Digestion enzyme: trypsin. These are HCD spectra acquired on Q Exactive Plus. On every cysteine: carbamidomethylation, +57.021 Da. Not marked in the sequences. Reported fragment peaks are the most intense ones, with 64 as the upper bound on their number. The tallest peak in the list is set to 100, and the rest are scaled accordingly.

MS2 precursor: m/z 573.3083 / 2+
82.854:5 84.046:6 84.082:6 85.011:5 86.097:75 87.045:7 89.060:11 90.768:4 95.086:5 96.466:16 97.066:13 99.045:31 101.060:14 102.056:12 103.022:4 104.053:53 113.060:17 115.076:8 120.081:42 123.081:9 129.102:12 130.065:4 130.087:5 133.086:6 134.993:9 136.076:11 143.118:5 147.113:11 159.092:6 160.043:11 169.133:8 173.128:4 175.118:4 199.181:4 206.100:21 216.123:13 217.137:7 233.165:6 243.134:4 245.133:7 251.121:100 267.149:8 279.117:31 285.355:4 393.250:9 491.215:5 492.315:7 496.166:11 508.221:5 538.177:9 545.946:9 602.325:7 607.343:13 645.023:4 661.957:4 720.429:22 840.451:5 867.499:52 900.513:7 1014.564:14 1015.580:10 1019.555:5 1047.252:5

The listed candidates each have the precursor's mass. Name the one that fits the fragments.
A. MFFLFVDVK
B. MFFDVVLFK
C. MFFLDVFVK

Select C (MFFLDVFVK).

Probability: 99%
Annotated peaks:
84.08 → immonium K-NH3
86.10 → immonium L/I
104.05 → immonium M
120.08 → immonium F
129.10 → y1-H2O
130.09 → y1-NH3
147.11 → y1
251.12 → a2
279.12 → b2
393.25 → y3
492.32 → y4
607.34 → y5
720.43 → y6
867.50 → y7
1014.56 → y8